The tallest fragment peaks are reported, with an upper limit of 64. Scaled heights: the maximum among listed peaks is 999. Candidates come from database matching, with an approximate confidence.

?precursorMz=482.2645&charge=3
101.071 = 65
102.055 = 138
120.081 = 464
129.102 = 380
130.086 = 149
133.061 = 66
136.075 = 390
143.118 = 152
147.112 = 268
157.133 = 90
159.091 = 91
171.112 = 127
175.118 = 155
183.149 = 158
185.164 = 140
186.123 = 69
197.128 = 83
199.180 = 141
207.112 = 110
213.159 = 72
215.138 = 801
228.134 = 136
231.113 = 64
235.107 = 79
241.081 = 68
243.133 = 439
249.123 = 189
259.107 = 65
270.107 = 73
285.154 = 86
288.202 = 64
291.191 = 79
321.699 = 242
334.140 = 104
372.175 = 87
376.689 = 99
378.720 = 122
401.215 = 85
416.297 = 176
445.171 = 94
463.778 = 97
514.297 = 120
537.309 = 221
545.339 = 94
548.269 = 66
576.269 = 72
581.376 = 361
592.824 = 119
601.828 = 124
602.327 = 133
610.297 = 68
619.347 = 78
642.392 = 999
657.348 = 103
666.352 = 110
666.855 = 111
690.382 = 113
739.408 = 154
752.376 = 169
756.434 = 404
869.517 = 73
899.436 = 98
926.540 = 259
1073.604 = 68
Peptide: LEEFGLNPELRK 99%
Elemental formula: C65H105N17O20
Error: -0.4 ppm
Bonds covered: 10 of 11
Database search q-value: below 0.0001
Order taken from the database: L10-R11
Annotation: y5+ (642.392) | a2+ (215.138) | Imm-F (120.081) | b2+ (243.133) | y6+ (756.434) | y1-H2O+ (129.102) | y1+ (147.112) | y8+ (926.540) | y5++ (321.699) | y9++ (537.309) | y3+ (416.297) | y6-NH3+ (739.408) | int. GL-CO (143.118) | y1-NH3+ (130.086) | Imm-E (102.055) | int. LN (228.134) | y10++ iso1 (602.327) | int. GL (171.112) | y10++ (601.828) | y6++ (378.720) | y10-H2O++ (592.824) | y11++ iso1 (666.855) | y11++ (666.352) | int. EFG (334.140) | y11-H2O++ (657.348) | y8++ (463.778) | y4+ (545.339) | b3+ (372.175) | int. GLN (285.154) | y7+ (869.517) | b5+ (576.269) | y9+ (1073.604) | a5+ (548.269)

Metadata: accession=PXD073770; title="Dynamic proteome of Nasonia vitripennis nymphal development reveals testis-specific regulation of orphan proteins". The sample was obtained from Nasonia vitripennis. Proteins were subjected to digestion with trypsin. The measurements were made on Q Exactive HF.